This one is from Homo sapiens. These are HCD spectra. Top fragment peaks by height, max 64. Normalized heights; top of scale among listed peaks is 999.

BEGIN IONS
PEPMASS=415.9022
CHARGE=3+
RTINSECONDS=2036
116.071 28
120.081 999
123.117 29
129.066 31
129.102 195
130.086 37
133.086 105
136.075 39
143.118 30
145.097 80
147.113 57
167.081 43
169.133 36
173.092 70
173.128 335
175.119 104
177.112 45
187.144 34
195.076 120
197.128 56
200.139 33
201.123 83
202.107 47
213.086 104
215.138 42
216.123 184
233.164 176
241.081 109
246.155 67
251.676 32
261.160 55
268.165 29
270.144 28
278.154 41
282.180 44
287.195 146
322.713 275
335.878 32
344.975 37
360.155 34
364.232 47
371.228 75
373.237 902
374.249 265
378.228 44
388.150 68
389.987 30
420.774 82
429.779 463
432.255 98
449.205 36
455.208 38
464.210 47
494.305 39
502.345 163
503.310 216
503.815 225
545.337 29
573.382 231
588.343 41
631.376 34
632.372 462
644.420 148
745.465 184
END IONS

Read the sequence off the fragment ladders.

A precursor at m/z 415.9022 with charge 3+ means a neutral mass of 1244.685 Da.

Beginning at water plus a proton (19.018), read the y ions from the C-terminus:
y1 175.119: +156.101 = R
y2 246.155: +71.036 = A
y3 374.249: +128.094 = K
y4 502.345: +128.096 = K
y5 573.382: +71.037 = A
y6 644.420: +71.038 = A
y7 745.465: +101.045 = T
What is left from the last y ion to MH+: 500.23 = residues not identified by this step

From the N-terminus, the b series, with one proton (1.007) as its origin:
b? 241.081: +240.074 = residues not identified by this step
b? 388.150: +147.069 = F

Joining the ladders at b 388.150 and y 745.465: 113.08 = L/I

Together the steps give {240.074}FLTAAKKAR, with each open stretch written as its mass. Mass does not tell L from I, so L stands for either.

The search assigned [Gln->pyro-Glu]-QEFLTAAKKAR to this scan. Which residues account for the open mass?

240.074 = [Gln->pyro-Glu]-QE (calculated 240.075)
Calculated mass 1244.688 Da; observed 1244.685 Da.

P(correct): 0.99
Identified fragments: {"175.119": "y_1", "246.155": "y_2", "374.249": "y_3", "502.345": "y_4", "251.676": "y_4^2", "573.382": "y_5", "287.195": "y_5^2", "644.420": "y_6", "322.713": "y_6^2", "745.465": "y_7", "373.237": "y_7^2", "429.779": "y_8^2", "503.310": "y_9^2", "335.878": "y_9^3", "241.081": "b_2", "388.150": "b_3", "364.232": "y_7-H2O^2", "420.774": "y_8-H2O^2", "494.305": "y_9-H2O^2", "213.086": "a_2", "360.155": "a_3", "145.097": "int TA-CO", "173.092": "int TA", "187.144": "int LT-CO", "197.128": "int LT-H2O", "200.139": "int AK", "215.138": "int LT", "233.164": "int FL-CO", "261.160": "int FL", "120.081": "imm. F", "503.815": "y_9^2 isotope"}